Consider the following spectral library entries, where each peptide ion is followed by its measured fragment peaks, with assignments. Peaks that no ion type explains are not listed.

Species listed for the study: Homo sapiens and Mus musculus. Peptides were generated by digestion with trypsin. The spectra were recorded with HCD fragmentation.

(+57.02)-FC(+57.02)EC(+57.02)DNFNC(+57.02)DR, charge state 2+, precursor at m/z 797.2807
102.055 5 Imm-E
120.081 8 Imm-F
133.043 8 Imm-C(cam)
175.119 19 y1
177.102 100 a1
262.086 3 int C(+57.02)E-CO
290.080 5 int C(+57.02)E
290.145 5 y2
337.133 10 a2
365.128 11 b2
450.176 9 y3
494.170 4 b3
547.194 3 y4-NH3
564.219 14 y4
711.287 10 y5
808.304 3 y6-NH3
825.330 21 y6
923.331 2 y7-NH3
940.357 14 y7
1083.362 4 y8-NH3
1100.388 26 y8
1211.419 7 y9-H2O
1229.431 32 y9
1372.441 4 y10-NH3
1389.463 15 y10
Certainty: good

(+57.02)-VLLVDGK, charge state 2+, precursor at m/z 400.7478
129.102 100 a1
130.086 7 y1-NH3
147.113 10 y1
185.165 5 int LV-CO
186.124 4 y2-H2O
187.108 2 y2-NH3
199.180 4 int LL-CO
204.134 30 y2
213.160 3 int LV
227.175 6 int LL
242.186 32 a2
270.181 7 b2
301.151 4 y3-H2O
319.161 27 y3
418.229 11 y4
531.314 25 y5
644.398 12 y6
Certainty: good